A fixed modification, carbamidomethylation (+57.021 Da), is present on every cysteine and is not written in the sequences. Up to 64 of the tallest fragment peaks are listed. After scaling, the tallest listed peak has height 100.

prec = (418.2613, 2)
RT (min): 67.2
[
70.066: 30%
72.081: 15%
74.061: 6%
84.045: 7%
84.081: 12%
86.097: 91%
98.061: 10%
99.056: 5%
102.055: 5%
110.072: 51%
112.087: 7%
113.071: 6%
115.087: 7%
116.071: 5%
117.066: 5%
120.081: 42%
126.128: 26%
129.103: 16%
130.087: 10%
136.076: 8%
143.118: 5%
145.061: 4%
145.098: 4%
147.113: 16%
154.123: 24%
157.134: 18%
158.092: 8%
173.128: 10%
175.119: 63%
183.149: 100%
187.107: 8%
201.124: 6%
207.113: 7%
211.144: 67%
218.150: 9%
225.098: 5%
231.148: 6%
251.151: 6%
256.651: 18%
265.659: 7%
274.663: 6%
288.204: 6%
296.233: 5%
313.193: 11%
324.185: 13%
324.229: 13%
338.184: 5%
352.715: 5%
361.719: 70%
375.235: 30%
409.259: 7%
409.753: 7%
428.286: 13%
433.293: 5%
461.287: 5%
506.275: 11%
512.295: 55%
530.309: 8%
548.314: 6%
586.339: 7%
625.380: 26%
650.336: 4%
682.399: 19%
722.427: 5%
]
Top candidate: IPLHTVR - toss-up, 60%
Neutral mass: 834.508 Da
Peak identities: 70.066 immonium P, 72.081 immonium V, 74.061 immonium T, 86.097 immonium L/I, 110.072 immonium H, 112.087 immonium R-NH3, 158.092 y1-NH3, 173.128 int(TV-CO), 175.119 y1, 183.149 a2, 201.124 int(TV), 211.144 b2, 231.148 b4 2+, 251.151 int(LH), 256.651 y4 2+, 296.233 a3, 313.193 y5 2+, 324.229 b3, 338.184 int(HTV), 352.715 y6-H2O 2+, 361.719 y6 2+, 375.235 y3, 409.259 prec-H2O 2+, 433.293 a4, 461.287 b4, 512.295 y4, 625.380 y5, 722.427 y6

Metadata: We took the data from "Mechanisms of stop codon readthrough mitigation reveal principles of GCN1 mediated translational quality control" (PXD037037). Organisms in this study: Caenorhabditis elegans and Homo sapiens. The proteins were cleaved with trypsin. Mass spectrometer Q Exactive HF, fragmentation HCD.